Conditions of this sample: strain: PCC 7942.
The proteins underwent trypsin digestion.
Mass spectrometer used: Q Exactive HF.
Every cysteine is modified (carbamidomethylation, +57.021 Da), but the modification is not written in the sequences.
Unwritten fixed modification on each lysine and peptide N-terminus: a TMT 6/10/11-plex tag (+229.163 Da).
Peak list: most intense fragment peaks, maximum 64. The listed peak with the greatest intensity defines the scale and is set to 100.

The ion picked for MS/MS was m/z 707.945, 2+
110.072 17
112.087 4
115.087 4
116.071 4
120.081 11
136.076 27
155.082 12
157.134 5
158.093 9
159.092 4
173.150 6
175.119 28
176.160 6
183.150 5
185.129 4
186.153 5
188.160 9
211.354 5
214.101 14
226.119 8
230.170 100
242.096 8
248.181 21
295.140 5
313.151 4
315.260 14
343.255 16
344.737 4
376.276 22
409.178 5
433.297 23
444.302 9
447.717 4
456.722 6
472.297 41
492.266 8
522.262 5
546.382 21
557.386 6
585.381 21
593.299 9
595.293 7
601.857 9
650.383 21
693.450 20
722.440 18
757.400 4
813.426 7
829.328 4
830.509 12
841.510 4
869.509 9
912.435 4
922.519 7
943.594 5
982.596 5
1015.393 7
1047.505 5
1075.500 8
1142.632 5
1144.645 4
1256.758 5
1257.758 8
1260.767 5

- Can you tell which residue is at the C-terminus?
  Lysine [K].

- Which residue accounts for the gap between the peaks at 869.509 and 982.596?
  With a residue mass of 113.084, leucine or isoleucine (L/I) matches the gap of 113.087.

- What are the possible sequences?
  LELHFLGK
Est. probability: 99%

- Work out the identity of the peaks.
  * 376.276 = y1
* 433.297 = y2
* 546.382 = y3
* 693.450 = y4
* 830.509 = y5
* 943.594 = y6
* 343.255 = b1
* 472.297 = b2
* 585.381 = b3
* 722.440 = b4
* 869.509 = b5
* 982.596 = b6
* 315.260 = a1
* 444.302 = a2
* 557.386 = a3
* 841.510 = a5
* 110.072 = imm H
* 120.081 = imm F
* 230.170 = cleaved tag

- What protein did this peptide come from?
  DNA-directed RNA polymerase subunit beta (rpoB, Q31N17), residues 50 to 57; the same sequence is also encoded elsewhere (other genes: 1).

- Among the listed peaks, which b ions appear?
  b1, b2, b3, b4, b5 and b6.